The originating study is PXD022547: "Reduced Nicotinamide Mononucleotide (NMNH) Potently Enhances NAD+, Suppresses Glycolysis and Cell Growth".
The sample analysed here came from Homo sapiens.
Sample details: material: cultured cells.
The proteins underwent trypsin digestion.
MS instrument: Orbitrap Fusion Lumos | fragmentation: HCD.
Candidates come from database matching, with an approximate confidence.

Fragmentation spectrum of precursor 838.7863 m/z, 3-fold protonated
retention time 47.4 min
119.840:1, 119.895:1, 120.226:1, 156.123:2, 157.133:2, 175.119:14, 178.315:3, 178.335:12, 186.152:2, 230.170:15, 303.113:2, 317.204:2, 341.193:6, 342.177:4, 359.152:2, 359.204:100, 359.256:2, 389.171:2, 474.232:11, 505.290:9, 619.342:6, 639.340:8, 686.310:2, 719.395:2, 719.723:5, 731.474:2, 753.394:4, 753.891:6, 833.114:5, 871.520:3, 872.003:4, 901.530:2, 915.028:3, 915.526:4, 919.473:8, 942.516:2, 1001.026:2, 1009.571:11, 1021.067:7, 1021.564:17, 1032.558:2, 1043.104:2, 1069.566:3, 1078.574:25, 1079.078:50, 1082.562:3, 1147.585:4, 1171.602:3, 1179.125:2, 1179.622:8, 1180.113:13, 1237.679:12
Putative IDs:
  [TMT6plex]-SGK[TMT6plex]YDLDFK[TMT6plex]SPDDPSR | secure, 99%
Molecular formula: C103[13C]12H179N24[15N]3O35 | Error: +0.0 ppm | Intensity explained: 73% | From protein: Alpha-enolase (ENO1, P06733) | Protein positions: 254-269 | Organism: Homo sapiens | Neutral mass: 2513.337 Da
Matched peaks:
- y1, 175.119
- intact tag, 230.170
- b1, 317.204
- y3-H2O, 341.193
- y3-NH3, 342.177
- y3, 359.204
- y4, 474.232
- b5(2+), 505.290
- b7(2+), 619.342
- y9(2+), 639.340
- y6, 686.310
- b3, 731.474
- y11(2+), 753.394
- y11(2+) 13C, 753.891
- parent-NH3(3+), 833.114
- b9(2+), 871.520
- b10(2+), 915.028
- b10(2+) 13C, 915.526
- b5, 1009.571
- b12(2+), 1021.067
- b13-H2O(2+), 1069.566
- b13(2+), 1078.574
- b13(2+) 13C, 1079.078
- b7, 1237.679